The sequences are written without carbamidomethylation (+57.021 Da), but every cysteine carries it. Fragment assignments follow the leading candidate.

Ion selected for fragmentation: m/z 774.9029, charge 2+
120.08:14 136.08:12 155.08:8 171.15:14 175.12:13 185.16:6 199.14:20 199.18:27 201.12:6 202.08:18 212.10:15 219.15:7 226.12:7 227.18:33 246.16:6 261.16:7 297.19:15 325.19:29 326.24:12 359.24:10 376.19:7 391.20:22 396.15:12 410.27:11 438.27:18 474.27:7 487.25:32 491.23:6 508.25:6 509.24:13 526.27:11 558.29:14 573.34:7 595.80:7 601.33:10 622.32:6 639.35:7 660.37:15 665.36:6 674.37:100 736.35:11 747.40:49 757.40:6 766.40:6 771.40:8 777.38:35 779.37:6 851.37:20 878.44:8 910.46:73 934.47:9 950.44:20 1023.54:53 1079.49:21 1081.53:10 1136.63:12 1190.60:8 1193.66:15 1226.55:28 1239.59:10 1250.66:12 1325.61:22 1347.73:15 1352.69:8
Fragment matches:
m/z 175.12: y1+
m/z 246.16: y2+
m/z 359.24: y3+
m/z 474.27: y4+
m/z 573.34: y5+
m/z 660.37: y6+
m/z 747.40: y7+
m/z 910.46: y8+
m/z 1023.54: y9+
m/z 1136.63: y10+
m/z 1193.66: y11+
m/z 1250.66: y12+
m/z 1347.73: y13+
m/z 674.37: y13++
m/z 202.08: b2+
m/z 526.27: b6+
m/z 639.35: b7+
m/z 665.36: y13-H2O++
m/z 396.15: b5-NH3+
m/z 508.25: b6-H2O+
m/z 509.24: b6-NH3+
m/z 622.32: b7-NH3+
m/z 766.40: parent-NH3++
m/z 155.08: internal PG
m/z 199.18: internal LL-CO
m/z 212.10: internal NP
m/z 227.18: internal LL
m/z 325.19: internal PGGL
m/z 438.27: internal PGGLL
m/z 601.33: internal PGGLLY
m/z 136.08: Imm-Y
Best candidate: SNPGGLLYSSVDIAR 99%
Modifications: none
Precursor error: -2.0 ppm
Intensity explained: 59%
Source protein: Carboxyl-terminal-processing protease (prc, P73458)
Location: 258-272
Organism: Synechocystis sp.

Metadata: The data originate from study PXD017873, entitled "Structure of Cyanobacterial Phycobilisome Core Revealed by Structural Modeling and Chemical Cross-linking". Sampled organism(s): Synechocystis sp. PCC 6803 substr. GT-S. The enzyme used for digestion was trypsin. Instrument = Q Exactive HF.